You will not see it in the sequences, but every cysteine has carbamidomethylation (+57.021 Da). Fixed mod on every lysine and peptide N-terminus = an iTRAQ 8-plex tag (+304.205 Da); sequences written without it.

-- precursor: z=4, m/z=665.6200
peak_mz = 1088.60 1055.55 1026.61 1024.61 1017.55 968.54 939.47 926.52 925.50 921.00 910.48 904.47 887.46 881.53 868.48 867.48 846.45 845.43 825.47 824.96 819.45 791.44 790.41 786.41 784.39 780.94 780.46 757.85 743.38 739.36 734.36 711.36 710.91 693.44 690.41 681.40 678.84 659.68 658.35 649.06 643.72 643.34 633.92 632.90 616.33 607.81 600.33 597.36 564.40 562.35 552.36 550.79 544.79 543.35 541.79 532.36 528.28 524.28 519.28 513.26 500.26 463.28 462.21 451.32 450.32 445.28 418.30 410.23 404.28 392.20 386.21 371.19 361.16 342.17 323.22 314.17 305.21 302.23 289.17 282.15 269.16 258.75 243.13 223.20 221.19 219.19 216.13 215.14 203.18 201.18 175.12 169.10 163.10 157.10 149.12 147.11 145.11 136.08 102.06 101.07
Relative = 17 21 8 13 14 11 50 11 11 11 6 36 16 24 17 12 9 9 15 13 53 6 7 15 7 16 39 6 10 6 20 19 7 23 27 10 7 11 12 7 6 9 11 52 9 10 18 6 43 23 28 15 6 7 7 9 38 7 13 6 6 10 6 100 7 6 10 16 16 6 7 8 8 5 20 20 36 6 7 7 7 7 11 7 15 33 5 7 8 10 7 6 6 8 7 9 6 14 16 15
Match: ASVQEPTTVASQFQTSEIK (90%)
Molecular formula: C102[13C]14H191N29[15N]2O39
Calculated monoisotopic mass: 2658.4326 Da
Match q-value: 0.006
From protein: WW domain-containing protein (PHATRDRAFT_47010, B7G255)
Neutral mass: 2658.451 Da
Order not shown by the fragments: A1-S2, P6-T7, T8-Q14
Labelled peaks: 451.32 (y1 +K), 564.40 (y2 +I), 693.44 (y3 +E), 780.46 (y4 +S), 881.53 (y5 +T), 921.00 (y14(2+)), 463.28 (b2 +AS), 562.35 (b3 +V), 690.41 (b4 +Q), 819.45 (b5 +E), 1017.55 (b7 +PT), 101.07 (Imm-Q), 102.06 (Imm-E), 305.21 (tag ion)

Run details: The sample material stems from Phaeodactylum tricornutum. Recorded for this sample: material: cells. The peptides result from digestion with trypsin. The instrument used was LTQ Orbitrap Velos.